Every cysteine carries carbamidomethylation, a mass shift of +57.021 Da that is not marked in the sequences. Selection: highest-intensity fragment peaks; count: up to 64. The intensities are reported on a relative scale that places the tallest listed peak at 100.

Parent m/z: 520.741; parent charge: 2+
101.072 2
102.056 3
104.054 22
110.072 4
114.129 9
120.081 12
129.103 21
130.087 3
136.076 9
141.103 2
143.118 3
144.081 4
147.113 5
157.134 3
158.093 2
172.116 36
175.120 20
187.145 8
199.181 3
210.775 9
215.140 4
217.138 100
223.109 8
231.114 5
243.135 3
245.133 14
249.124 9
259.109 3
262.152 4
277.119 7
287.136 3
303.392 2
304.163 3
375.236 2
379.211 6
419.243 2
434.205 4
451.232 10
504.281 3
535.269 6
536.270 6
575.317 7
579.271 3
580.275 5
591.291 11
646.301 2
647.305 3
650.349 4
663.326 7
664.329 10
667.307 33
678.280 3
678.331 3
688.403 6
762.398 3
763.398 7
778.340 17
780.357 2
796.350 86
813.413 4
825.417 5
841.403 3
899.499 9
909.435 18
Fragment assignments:
m/z 175.120: y1
m/z 304.163: y2
m/z 451.232: y3
m/z 580.275: y4
m/z 667.307: y5
m/z 796.350: y6
m/z 909.435: y7
m/z 245.133: b2
m/z 158.093: y1-17
m/z 287.136: y2-17
m/z 434.205: y3-17
m/z 778.340: y6-18
m/z 217.138: a2
m/z 215.140: internal IE-28
m/z 243.135: internal IE
m/z 249.124: internal EF-28
m/z 259.109: internal EF-18
m/z 277.119: internal EF
m/z 102.056: immonium E
m/z 104.054: immonium M
m/z 120.081: immonium F
Top hit: MIESEFER 99%
PTMs: none
Calculated monoisotopic mass: 1039.4644 Da
Precursor neutral mass: 1039.467 Da

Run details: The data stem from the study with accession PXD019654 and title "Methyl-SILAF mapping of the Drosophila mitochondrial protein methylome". Sample: Drosophila melanogaster. The peptides come from proteins digested with trypsin. Spectra were acquired by HCD fragmentation.